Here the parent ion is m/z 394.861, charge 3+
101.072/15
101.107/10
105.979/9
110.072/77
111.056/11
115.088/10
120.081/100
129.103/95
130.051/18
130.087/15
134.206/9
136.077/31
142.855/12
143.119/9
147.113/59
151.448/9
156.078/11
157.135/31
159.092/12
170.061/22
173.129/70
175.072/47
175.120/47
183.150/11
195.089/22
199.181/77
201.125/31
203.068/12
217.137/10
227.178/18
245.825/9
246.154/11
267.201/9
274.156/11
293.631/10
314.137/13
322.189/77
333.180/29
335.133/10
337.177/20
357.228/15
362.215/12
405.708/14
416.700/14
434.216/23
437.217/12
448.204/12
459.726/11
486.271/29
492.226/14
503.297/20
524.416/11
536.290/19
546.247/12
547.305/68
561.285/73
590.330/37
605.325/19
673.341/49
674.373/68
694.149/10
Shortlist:
* DSLGHHVDFR (0.99)
Mods: none
Monoisotopic mass: 1181.5578 Da
Share of listed intensity explained: 31%
Bond coverage: 8 of 9
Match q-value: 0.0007
Residues whose order the peaks leave open: D1-S2
Assignments: 175.12 y1, 322.19 y2, 437.22 y3, 536.29 y4, 673.34 y5, 337.18 y5(2+), 405.71 y6(2+), 434.22 y7(2+), 203.07 b2, 492.23 b5-H2O, 175.07 a2, 110.07 immonium H, 120.08 immonium F

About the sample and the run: organism=Saccharomyces cerevisiae. Conditions of this sample: material: mitochondria; genotype: fmp40 deletion; method: Orbitrap Exploris 480, DDA positive mode. Cleaved with trypsin. These are HCD spectra.